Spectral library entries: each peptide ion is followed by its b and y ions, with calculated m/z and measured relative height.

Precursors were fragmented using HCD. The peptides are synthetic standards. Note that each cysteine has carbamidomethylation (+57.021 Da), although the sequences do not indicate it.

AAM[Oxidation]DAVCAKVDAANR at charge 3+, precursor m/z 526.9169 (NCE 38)
{143.081, 27} "b_2"
{175.119, 28} "y_1"
{289.162, 8} "y_2"
{290.117, 6} "b_3"
{323.169, 2} "y_6++"
{360.199, 6} "y_3"
{387.217, 6} "y_7++"
{405.144, 5} "b_4"
{422.735, 3} "y_8++"
{431.236, 73} "y_4"
{476.181, 2} "b_5"
{502.751, 49} "y_9++"
{546.263, 72} "y_5"
{552.285, 22} "y_10++"
{587.803, 16} "y_11++"
{645.331, 100} "y_6"
{718.835, 3} "y_13++"
{773.426, 44} "y_7"
{844.464, 45} "y_8"
{1004.494, 50} "y_9"
{1103.563, 9} "y_10"
{1174.600, 3} "y_11"

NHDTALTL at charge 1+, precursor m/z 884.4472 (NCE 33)
{233.150, 4} "y_2"
{252.109, 100} "b_2"
{367.136, 57} "b_3"
{468.184, 41} "b_4"
{539.221, 58} "b_5"
{652.305, 33} "b_6"
{753.353, 8} "b_7"
{770.404, 6} "y_7"

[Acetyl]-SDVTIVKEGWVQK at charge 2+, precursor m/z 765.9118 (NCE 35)
{147.113, 28} "y_1"
{245.077, 12} "b_2"
{275.171, 29} "y_2"
{344.145, 85} "b_3"
{374.240, 24} "y_3"
{437.743, 5} "y_7++"
{445.193, 100} "b_4"
{487.277, 5} "y_8++"
{543.819, 5} "y_9++"
{558.277, 12} "b_5"
{560.319, 10} "y_4"
{594.343, 9} "y_10++"
{617.341, 32} "y_5"
{643.877, 2} "y_11++"
{657.345, 8} "b_6"
{701.390, 3} "y_12++"
{746.383, 30} "y_6"
{785.440, 2} "b_7"
{874.478, 41} "y_7"
{914.483, 6} "b_8"
{971.504, 5} "b_9"
{973.547, 45} "y_8"
{1086.631, 18} "y_9"
{1187.678, 22} "y_10"

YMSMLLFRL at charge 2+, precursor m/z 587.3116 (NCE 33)
{288.203, 2} "y_2"
{295.111, 12} "b_2"
{382.143, 9} "b_3"
{435.271, 10} "y_3"
{548.355, 21} "y_4"
{661.440, 22} "y_5"
{792.480, 15} "y_6"
{879.512, 100} "y_7"
{1010.553, 16} "y_8"

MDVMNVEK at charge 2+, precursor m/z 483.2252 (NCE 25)
{147.113, 8} "y_1"
{247.075, 61} "b_2"
{276.155, 7} "y_2"
{346.143, 16} "b_3"
{360.191, 6} "y_6++"
{375.224, 4} "y_3"
{489.267, 16} "y_4"
{591.227, 1} "b_5"
{620.307, 54} "y_5"
{690.295, 2} "b_6"
{719.376, 81} "y_6"
{834.403, 100} "y_7"

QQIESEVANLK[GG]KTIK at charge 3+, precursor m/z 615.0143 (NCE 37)
{147.113, 100} "y_1"
{257.124, 30} "b_2"
{260.197, 21} "y_2"
{361.245, 30} "y_3"
{422.784, 17} "y_6++"
{489.340, 52} "y_4"
{515.324, 29} "y_8++"
{564.859, 22} "y_9++"
{629.380, 13} "y_10++"
{672.896, 57} "y_11++"
{731.477, 61} "y_5"
{737.417, 23} "y_12++"
{844.561, 56} "y_6"
{958.604, 80} "y_7"
{1029.641, 92} "y_8"
{1128.710, 15} "y_9"
{1344.785, 13} "y_11"

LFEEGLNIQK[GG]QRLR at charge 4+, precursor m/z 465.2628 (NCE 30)
{175.119, 6} "y_1"
{261.160, 13} "b_2"
{286.685, 3} "y_4++"
{288.203, 1} "y_2"
{352.553, 3} "y_7+++"
{390.202, 4} "b_3"
{407.754, 17} "y_5++"
{471.783, 69} "y_6++"
{519.245, 2} "b_4"
{528.325, 61} "y_7++"
{576.266, 8} "b_5"
{582.320, 3} "y_13+++"
{585.347, 100} "y_8++"
{641.889, 8} "y_9++"
{670.399, 44} "y_10++"
{689.350, 2} "b_6"
{734.921, 46} "y_11++"
{799.442, 14} "y_12++"
{803.393, 2} "b_7"

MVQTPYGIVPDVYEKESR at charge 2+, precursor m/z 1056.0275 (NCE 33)
{175.119, 2} "y_1"
{231.116, 12} "b_2"
{262.151, 9} "y_2"
{359.175, 29} "b_3"
{391.194, 4} "y_3"
{460.222, 14} "b_4"
{519.289, 8} "y_4"
{557.275, 2} "b_5"
{561.775, 5} "y_9++"
{611.309, 3} "y_10++"
{648.331, 3} "y_5"
{696.362, 3} "y_12++"
{720.339, 1} "b_6"
{777.360, 2} "b_7"
{777.894, 2} "y_13++"
{811.394, 7} "y_6"
{826.420, 25} "y_14++"
{876.944, 9} "y_15++"
{890.444, 5} "b_8"
{910.463, 20} "y_7"
{940.973, 2} "y_16++"
{989.512, 3} "b_9"
{990.507, 1} "y_17++"
{1025.490, 3} "y_8"
{1122.543, 100} "y_9"
{1221.611, 45} "y_10"
{1334.695, 9} "y_11"
{1391.717, 22} "y_12"
{1554.780, 9} "y_13"
{1651.833, 68} "y_14"
{1752.880, 8} "y_15"

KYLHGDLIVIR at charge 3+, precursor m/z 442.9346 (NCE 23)
{175.119, 8} "y_1"
{194.139, 4} "y_3++"
{250.681, 8} "y_4++"
{271.658, 17} "b_4++"
{288.203, 18} "y_2"
{300.169, 7} "b_5++"
{307.223, 3} "y_5++"
{357.682, 34} "b_6++"
{387.271, 100} "y_3"
{405.250, 2} "b_3"
{414.224, 40} "b_7++"
{461.777, 29} "y_8++"
{470.766, 27} "b_8++"
{500.355, 56} "y_4"
{518.319, 14} "y_9++"
{520.300, 6} "b_9++"
{542.309, 7} "b_4"
{599.851, 61} "y_10++"
{613.440, 23} "y_5"
{714.357, 9} "b_6"
{728.466, 9} "y_6"
{785.488, 22} "y_7"
{827.441, 18} "b_7"
{922.547, 2} "y_8"
{940.525, 3} "b_8"

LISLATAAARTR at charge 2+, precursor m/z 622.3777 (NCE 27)
{175.119, 66} "y_1"
{227.175, 51} "b_2"
{276.167, 15} "y_2"
{314.207, 44} "b_3"
{373.717, 11} "y_7++"
{465.778, 18} "y_9++"
{498.329, 13} "b_5"
{503.305, 20} "y_4"
{509.294, 100} "y_10++"
{565.836, 24} "y_11++"
{574.342, 23} "y_5"
{645.379, 26} "y_6"
{746.427, 57} "y_7"
{817.464, 44} "y_8"
{1017.580, 62} "y_10"
{1069.636, 29} "b_11"

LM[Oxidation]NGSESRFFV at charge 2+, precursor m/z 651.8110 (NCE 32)
{118.086, 2} "y_1"
{261.127, 19} "b_2"
{265.155, 5} "y_2"
{375.170, 3} "b_3"
{446.203, 2} "b_8++"
{519.737, 1} "b_9++"
{568.324, 3} "y_4"
{595.269, 1} "y_10++"
{655.356, 20} "y_5"
{784.399, 12} "y_6"
{871.431, 15} "y_7"
{891.399, 3} "b_8"
{928.452, 33} "y_8"
{1038.467, 3} "b_9"
{1042.495, 100} "y_9"
{1189.531, 4} "y_10"

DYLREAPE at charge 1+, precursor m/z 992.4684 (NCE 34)
{245.113, 37} "y_2"
{279.098, 31} "b_2"
{316.150, 8} "y_3"
{392.182, 11} "b_3"
{548.283, 28} "b_4"
{601.294, 6} "y_5"
{677.325, 21} "b_5"
{714.378, 5} "y_6"
{748.362, 21} "b_6"
{845.415, 3} "b_7"
{877.441, 100} "y_7"